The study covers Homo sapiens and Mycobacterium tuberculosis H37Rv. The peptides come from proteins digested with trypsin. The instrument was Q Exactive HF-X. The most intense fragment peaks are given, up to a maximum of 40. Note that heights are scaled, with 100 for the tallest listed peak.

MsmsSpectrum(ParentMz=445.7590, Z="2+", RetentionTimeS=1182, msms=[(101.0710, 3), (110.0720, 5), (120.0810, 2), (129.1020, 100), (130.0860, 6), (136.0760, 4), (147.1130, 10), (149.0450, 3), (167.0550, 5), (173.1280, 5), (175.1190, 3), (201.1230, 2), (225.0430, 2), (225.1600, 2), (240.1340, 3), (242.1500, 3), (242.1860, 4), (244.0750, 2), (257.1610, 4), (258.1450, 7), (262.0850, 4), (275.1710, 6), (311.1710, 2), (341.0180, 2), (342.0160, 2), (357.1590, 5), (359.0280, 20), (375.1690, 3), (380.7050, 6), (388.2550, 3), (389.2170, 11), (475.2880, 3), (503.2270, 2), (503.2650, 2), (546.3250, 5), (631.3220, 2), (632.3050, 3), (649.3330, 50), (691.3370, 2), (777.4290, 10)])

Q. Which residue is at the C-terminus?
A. K, that is, lysine.

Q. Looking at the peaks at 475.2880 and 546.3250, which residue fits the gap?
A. The residue matching the gap of 71.0370 is alanine (A), residue mass 71.0371.

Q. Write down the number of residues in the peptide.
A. 8 residues long.

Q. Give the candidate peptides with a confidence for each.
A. LKCASLQK
Match confidence: firm, 99%

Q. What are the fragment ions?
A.
| m/z | ion |
|---|---|
| 101.0710 | immonium Q |
| 129.1020 | y1-18 |
| 130.0860 | y1-17 |
| 147.1130 | y1 |
| 173.1280 | int(SL-28) |
| 201.1230 | int(SL) |
| 225.1600 | b2-17 |
| 242.1500 | int(LQ) |
| 242.1860 | b2 |
| 244.0750 | int(CAS-18) |
| 257.1610 | y2-18 |
| 258.1450 | y2-17 |
| 262.0850 | int(CAS) |
| 275.1710 | y2 |
| 375.1690 | int(CASL) |
| 380.7050 | y7-17^2 |
| 388.2550 | y3 |
| 389.2170 | y7^2 |
| 475.2880 | y4 |
| 503.2650 | b5 |
| 546.3250 | y5 |
| 631.3220 | y6-18 |
| 632.3050 | y6-17 |
| 649.3330 | y6 |
| 777.4290 | y7 |

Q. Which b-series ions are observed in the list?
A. b2 and b5.

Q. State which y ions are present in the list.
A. y1, y2, y3, y4, y5, y6 and y7.